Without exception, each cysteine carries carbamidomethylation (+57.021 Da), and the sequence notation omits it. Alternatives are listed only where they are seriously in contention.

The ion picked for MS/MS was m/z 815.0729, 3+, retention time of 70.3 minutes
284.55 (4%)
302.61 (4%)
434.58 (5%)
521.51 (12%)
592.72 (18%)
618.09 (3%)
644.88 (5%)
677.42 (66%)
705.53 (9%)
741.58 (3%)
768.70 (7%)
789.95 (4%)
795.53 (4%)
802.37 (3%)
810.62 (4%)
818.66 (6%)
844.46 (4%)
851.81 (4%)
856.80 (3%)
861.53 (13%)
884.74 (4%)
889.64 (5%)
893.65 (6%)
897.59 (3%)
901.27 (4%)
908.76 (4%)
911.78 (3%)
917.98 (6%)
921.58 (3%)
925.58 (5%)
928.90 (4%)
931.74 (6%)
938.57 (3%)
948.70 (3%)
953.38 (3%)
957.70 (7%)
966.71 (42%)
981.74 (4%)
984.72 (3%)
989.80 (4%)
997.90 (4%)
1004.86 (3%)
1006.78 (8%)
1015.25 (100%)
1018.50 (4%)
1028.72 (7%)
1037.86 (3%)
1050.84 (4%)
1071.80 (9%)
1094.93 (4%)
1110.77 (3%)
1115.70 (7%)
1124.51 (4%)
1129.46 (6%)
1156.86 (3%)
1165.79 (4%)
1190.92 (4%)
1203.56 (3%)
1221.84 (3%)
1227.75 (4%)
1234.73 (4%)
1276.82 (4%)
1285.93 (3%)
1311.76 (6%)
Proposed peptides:
* EGDLPPLWWDYVTRSRENPI: 99%
PTMs: none; Formula: C112H163N29O33; Precursor error: +0.0 ppm; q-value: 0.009; Protein match: NADH dehydrogenase [ubiquinone] 1 beta subcomplex subunit 9 (NDUFB9, A0A6J0TX65); Protein positions: 155-174; Protein's organism: Pogona vitticeps; Measured neutral mass: 2442.197 Da; Stretches of unproven order: E1-L4, W8-D10, Y11-I20
Assignments:
- y_16++, 1015.25
- y_16+++, 677.42
- y_15++, 966.71
- y_13++, 861.53
- y_17++ or y_9+, 1071.80
- y_14++, 917.98
- y_10+, 1234.73

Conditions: Derived from Pogona vitticeps. The protease used was trypsin. Which instrument? Orbitrap Fusion Lumos. Low-resolution MS/MS; allow 0.5 m/z on fragment masses.